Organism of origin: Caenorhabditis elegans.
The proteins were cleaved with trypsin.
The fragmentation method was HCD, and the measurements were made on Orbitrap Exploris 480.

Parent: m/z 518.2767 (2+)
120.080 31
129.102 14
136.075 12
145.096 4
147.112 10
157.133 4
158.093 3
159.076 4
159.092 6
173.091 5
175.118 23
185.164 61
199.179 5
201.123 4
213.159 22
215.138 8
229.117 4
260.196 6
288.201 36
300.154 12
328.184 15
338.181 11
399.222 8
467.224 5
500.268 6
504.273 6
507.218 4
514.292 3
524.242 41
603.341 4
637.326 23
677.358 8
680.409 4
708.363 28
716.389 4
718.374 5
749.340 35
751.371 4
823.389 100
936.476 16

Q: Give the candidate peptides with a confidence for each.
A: VLDAIGEYR
Conf.: almost certain

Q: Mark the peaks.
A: 136.075 imm(Y), 158.093 y1-NH3, 175.118 y1, 185.164 a2, 201.123 internal-LD-CO, 213.159 b2, 229.117 internal-LD, 300.154 internal-LDA, 328.184 b3, 338.181 y2, 399.222 b4, 467.224 y3, 507.218 y4-NH3, 524.242 y4, 637.326 y5, 708.363 y6, 823.389 y7, 936.476 y8

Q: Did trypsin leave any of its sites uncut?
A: None present.

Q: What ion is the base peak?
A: m/z 823.389 represents y7, namely the last 7 residues (DAIGEYR), charge 1+.

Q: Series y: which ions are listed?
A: y1, y2, y3, y4, y5, y6, y7 and y8.